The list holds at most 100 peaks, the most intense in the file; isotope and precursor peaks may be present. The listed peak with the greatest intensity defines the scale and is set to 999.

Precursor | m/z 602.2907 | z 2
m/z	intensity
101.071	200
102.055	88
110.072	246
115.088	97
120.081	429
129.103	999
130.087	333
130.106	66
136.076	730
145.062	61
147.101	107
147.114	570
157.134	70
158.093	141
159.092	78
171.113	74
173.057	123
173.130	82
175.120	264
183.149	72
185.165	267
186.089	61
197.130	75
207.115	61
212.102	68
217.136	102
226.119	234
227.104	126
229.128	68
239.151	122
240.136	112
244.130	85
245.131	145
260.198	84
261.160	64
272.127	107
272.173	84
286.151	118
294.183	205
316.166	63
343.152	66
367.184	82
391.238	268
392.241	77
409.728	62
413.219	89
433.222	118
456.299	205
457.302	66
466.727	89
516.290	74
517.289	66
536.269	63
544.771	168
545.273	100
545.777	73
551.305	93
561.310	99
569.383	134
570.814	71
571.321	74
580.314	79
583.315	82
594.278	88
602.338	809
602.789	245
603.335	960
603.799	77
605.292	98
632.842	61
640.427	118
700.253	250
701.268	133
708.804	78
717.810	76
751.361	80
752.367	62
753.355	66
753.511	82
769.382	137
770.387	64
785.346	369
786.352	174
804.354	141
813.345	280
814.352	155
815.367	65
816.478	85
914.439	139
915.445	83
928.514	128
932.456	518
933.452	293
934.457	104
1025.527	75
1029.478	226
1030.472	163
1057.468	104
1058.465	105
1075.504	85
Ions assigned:
m/z 147.11: y_1 +K
m/z 294.18: y_2 +F
m/z 391.24: y_3 +P
m/z 769.38: y_6 +E[Cation:Na]NI
m/z 932.46: y_7 +Y
m/z 466.73: y_7++
m/z 544.77: y_9++ +GV
m/z 173.06: b_2 +DG
m/z 272.13: b_3 +V
m/z 700.25: b_6 +YE[Cation:Na]N
m/z 813.35: b_7 +I
m/z 1057.47: b_9 +PF
m/z 129.10: y_1-H2O
m/z 130.09: y_1-NH3
m/z 914.44: y_7-H2O
m/z 536.27: y_9-NH3++
m/z 145.06: a_2
m/z 244.13: a_3
m/z 785.35: a_7
m/z 1029.48: a_9
m/z 120.08: imm F
m/z 136.08: imm Y
m/z 130.11: y_1-H2O isotope
m/z 392.24: y_3 isotope
m/z 545.27: y_9++ isotope
m/z 545.78: y_9++ 2nd isotope
m/z 770.39: y_6 isotope
m/z 786.35: a_7 isotope
m/z 814.35: b_7 isotope
m/z 915.45: y_7-H2O isotope
m/z 933.45: y_7 isotope
m/z 934.46: y_7 2nd isotope
m/z 1030.47: a_9 isotope
m/z 1058.47: b_9 isotope
Possible identities: {"DGVYENIPFK plus a sodium ion in place of a proton (+21.982 Da), site not determined": "fairly confident"}
Species: Saccharomyces cerevisiae

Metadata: In terms of species, the sample is from Saccharomyces cerevisiae. Conditions of this sample: material: mitochondria; genotype: fmp40 deletion; method: Orbitrap Exploris 480, DDA positive mode. Peptides were generated by digestion with trypsin. Method used for fragmentation: HCD.